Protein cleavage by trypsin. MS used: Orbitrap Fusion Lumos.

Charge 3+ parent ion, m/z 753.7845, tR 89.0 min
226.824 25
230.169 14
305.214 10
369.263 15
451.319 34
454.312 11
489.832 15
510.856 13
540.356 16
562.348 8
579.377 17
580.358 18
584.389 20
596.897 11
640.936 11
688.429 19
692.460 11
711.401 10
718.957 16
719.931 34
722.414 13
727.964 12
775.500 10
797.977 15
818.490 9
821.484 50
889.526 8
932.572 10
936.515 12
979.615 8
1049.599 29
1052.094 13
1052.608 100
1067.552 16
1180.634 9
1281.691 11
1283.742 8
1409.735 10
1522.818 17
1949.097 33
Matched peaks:
mz,ion
722.414,y6
821.484,y7
936.515,y8
1067.552,y9
1180.634,y10
1281.691,y11
1409.735,y12
1522.818,y13
369.263,b1++
489.832,b3++
540.356,b4++
596.897,b5++
719.931,b7++
797.977,b9++
305.214,whole tag
Call: [TMTpro]-K[TMTpro]LQTLMDVGLTYIR, 99%
Elemental formula: C90[13C]14H177N21[15N]4O27S; Calculated mass: 2258.3318 Da; Precursor mass error: -0.0 ppm; Intensity explained: 35%; Bonds covered: 9 of 13